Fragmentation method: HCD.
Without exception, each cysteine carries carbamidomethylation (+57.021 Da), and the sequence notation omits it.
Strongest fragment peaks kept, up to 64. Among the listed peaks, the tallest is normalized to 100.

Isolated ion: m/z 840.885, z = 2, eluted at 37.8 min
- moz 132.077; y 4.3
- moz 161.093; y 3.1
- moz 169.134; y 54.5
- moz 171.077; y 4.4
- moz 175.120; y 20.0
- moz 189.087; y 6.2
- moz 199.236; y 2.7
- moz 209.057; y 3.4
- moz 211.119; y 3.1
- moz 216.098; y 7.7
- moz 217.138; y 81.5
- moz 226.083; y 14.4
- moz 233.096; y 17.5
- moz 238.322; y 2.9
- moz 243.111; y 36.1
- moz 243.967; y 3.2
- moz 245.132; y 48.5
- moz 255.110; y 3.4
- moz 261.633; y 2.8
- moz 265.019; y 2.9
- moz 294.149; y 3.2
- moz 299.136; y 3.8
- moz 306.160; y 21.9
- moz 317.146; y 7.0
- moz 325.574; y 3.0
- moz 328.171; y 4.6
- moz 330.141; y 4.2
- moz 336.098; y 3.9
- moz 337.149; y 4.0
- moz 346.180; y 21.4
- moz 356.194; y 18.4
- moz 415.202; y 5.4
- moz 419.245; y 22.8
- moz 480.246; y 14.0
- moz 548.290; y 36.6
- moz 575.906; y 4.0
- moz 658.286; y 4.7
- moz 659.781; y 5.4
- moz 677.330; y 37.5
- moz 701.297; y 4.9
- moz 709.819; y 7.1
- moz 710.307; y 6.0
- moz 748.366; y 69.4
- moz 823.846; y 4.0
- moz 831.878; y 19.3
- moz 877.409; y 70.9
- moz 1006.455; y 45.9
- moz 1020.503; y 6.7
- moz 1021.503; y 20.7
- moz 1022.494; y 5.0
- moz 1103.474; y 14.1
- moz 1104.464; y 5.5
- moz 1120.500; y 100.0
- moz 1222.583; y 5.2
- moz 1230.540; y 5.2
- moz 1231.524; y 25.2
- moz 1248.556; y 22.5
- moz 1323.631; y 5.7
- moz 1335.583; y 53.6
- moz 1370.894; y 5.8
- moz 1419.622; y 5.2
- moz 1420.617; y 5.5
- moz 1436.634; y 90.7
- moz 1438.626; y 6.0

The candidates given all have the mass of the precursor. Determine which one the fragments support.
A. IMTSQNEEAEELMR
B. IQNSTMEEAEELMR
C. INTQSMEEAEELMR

The answer is A. Matching b and y ions: 14 for A, 9 for B and 8 for C.

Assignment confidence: high
Labelled peaks: 161.093 (int. TS-CO); 171.077 (int. TS-H2O); 175.120 (y1); 189.087 (int. TS); 216.098 (int. SQ); 217.138 (a2); 233.096 (int. MT); 243.111 (int. QN); 245.132 (b2); 299.136 (int. TSQ-H2O); 306.160 (y2); 317.146 (int. TSQ); 328.171 (b3-H2O); 330.141 (int. SQN); 346.180 (b3); 415.202 (b4-H2O); 419.245 (y3); 548.290 (y4); 658.286 (b6-NH3); 659.781 (y11-NH3(2+)); 677.330 (y5); 709.819 (y12-H2O(2+)); 710.307 (y12-NH3(2+)); 748.366 (y6); 831.878 (parent-H2O(2+)); 877.409 (y7); 1006.455 (y8); 1103.474 (y9-NH3); 1120.500 (y9); 1230.540 (y10-H2O); 1231.524 (y10-NH3); 1248.556 (y10); 1335.583 (y11); 1419.622 (y12-NH3); 1420.617 (y12-NH3+i); 1436.634 (y12)